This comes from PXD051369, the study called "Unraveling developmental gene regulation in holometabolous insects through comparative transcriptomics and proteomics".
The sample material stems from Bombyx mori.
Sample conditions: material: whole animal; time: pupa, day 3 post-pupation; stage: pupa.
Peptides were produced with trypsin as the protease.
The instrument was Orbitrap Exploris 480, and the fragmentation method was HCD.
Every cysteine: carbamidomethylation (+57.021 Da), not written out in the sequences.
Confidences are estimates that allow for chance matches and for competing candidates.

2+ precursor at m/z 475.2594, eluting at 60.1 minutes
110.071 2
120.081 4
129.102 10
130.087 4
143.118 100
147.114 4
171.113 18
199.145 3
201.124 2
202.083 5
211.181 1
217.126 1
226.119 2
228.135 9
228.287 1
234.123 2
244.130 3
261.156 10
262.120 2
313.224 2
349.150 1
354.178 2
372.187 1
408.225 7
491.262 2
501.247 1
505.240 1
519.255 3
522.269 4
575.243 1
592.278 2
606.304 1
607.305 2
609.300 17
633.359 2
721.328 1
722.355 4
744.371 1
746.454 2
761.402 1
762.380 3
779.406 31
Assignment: GIGLSNFNK, 99%
Modifications: none; Elemental formula: C42H68N12O13; Theoretical neutral mass: 948.5029 Da; Precursor error: +1.4 ppm; Bonds covered: 7 of 8; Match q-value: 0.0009; Protein: 3DE-3beta-reductase (101735876, A0A1B2G267); Location: 175-183
Fragment matches: imm F 120.08, y1-18 129.10, y1-17 130.09, a2 143.12, y1 147.11, b2 171.11, internal-LS 201.12, internal-SN 202.08, b3 228.14, internal-NF-28 234.12, y2-17 244.13, y2 261.16, internal-NF 262.12, internal-SNF 349.15, internal-GLSN 372.19, y3 408.23, y4-17 505.24, y4 522.27, y5-17 592.28, y5 609.30, y7-18 761.40, y7-17 762.38, y7 779.41